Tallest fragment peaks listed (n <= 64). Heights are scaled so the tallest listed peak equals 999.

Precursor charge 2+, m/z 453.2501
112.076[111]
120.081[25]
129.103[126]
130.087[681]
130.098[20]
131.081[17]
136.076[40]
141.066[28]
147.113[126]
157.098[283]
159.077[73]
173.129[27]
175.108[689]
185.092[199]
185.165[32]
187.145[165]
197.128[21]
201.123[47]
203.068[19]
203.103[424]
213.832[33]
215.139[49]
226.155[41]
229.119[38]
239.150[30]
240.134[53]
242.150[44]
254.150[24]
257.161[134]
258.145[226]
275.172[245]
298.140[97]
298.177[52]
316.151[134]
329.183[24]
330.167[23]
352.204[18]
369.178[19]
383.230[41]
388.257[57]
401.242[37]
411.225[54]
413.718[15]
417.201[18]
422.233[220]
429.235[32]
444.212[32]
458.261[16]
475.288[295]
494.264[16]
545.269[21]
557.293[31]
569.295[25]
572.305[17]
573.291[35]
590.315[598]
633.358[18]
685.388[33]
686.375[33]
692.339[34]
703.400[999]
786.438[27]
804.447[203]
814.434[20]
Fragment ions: 147.113 (y1 +K), 275.172 (y2 +Q), 388.257 (y3 +I), 475.288 (y4 +S), 590.315 (y5 +D), 703.400 (y6 +L), 352.204 (y6 2+), 804.447 (y7 +T), 203.103 (b2 +TT), 129.103 (y1-H2O), 130.087 (y1-NH3), 257.161 (y2-H2O), 258.145 (y2-NH3), 458.261 (y4-NH3), 572.305 (y5-H2O), 573.291 (y5-NH3), 685.388 (y6-H2O), 686.375 (y6-NH3), 786.438 (y7-H2O), 185.092 (b2-H2O), 298.177 (b3-H2O), 175.108 (a2), 173.129 (internal SI-CO), 187.145 (internal TL-CO), 197.128 (internal TL-H2O), 201.123 (internal SI), 203.068 (internal DS), 215.139 (internal TL), 229.119 (internal LD), 242.150 (internal IQ), 298.140 (internal LDS-H2O), 316.151 (internal LDS), 329.183 (internal SIQ), 330.167 (internal TLD), 417.201 (internal TLDS), 429.235 (internal LDSI), 444.212 (internal DSIQ)
Assignment: TTLDSIQK
Reliability: confident
Not ruled out: -
Modifications: none
Monoisotopic mass: 904.4866 Da
Mass error: -1.0 ppm
Matched intensity: 82%
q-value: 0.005
Protein: Tetraspanin (cd63, Q6P2T9)
Position in protein: 132-139
Protein's organism: Danio rerio
Measured neutral mass: 904.486 Da
Order taken from the database: none

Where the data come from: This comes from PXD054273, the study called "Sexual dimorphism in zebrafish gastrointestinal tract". This one is from Danio rerio. Conditions of this sample: material: gastrointestinal tract. Protein cleavage by trypsin. Setup: Q Exactive HF, HCD.